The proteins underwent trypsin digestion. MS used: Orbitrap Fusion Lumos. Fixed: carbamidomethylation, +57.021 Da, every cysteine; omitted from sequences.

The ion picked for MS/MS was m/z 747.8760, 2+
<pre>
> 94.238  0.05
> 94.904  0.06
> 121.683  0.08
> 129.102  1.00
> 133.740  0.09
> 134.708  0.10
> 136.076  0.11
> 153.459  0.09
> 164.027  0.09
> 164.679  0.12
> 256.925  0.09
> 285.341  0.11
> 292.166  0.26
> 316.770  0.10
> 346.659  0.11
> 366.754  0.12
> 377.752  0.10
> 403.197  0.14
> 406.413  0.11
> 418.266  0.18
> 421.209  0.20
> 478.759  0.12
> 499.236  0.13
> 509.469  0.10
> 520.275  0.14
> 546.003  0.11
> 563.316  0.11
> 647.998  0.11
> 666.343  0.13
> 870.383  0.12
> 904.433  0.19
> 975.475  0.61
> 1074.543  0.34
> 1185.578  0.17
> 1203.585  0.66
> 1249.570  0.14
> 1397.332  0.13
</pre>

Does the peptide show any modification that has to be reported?
Nope.

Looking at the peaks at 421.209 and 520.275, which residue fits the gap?
That is a gap of 99.066, so it matches valine (V) (residue mass 99.068).

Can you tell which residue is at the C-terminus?
Lysine, written K.

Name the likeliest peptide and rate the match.
YKEVANDQETAVK - 99%

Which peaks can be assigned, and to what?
[(129.10, "y1-H2O"), (1203.59, "y11"), (975.48, "y9"), (1074.54, "y10"), (292.17, "b2"), (421.21, "b3"), (904.43, "y8"), (418.27, "y4"), (1185.58, "y11-H2O"), (403.20, "b3-H2O"), (520.28, "b4"), (1249.57, "b11"), (666.34, "y12++"), (136.08, "immonium Y")]

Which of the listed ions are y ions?
y4, y8, y9, y10, y11 and y12.

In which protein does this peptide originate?
Cytosol non-specific dipeptidase (CTM59_04065, A0A2M8TMW7), residues 192 to 204; the same sequence is also encoded elsewhere (other genes: 8).